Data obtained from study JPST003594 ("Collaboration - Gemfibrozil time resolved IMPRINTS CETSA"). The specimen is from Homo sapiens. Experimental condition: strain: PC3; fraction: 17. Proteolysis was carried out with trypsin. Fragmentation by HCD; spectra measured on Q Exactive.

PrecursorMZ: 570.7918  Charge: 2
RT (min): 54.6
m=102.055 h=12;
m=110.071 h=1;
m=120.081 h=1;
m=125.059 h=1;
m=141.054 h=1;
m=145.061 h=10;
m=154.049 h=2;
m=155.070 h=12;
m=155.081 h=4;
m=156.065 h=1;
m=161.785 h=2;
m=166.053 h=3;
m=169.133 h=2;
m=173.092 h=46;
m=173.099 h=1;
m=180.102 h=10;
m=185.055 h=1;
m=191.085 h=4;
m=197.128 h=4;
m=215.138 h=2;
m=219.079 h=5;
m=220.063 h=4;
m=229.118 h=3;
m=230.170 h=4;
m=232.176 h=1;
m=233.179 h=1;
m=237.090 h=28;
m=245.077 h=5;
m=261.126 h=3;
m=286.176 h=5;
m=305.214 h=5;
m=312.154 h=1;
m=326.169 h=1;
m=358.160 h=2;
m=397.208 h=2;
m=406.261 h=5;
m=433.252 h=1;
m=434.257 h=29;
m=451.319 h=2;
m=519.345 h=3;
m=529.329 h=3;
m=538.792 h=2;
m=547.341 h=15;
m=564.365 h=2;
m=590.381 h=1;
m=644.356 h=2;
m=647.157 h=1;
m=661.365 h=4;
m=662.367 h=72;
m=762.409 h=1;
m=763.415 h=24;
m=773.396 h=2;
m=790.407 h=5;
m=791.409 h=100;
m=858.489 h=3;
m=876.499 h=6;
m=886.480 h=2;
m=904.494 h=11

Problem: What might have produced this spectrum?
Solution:
  (+304.21)-ELDELM(+15.99)A	firm, 98%

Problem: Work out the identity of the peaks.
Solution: 102.055 imm E | 173.092 y2-CH4SO | 219.079 y2-H2O | 229.118 int. LD | 237.090 y2 | 245.077 int. DE | 261.126 int. LM(+15.99) | 286.176 y3-CH4SO | 305.214 whole tag | 358.160 int. LDE | 406.261 a1 | 434.257 b1 | 519.345 a2 | 529.329 b2-H2O | 538.792 parent-CH4SO^2+ | 547.341 b2 | 644.356 b3-H2O | 662.367 b3 | 763.415 a4 | 773.396 b4-H2O | 791.409 b4 | 876.499 a5 | 886.480 b5-H2O | 904.494 b5

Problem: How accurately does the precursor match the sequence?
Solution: Theoretical m/z = 570.7925, thus error = -1.3 ppm.

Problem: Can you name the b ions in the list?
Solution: b1, b2, b3, b4 and b5.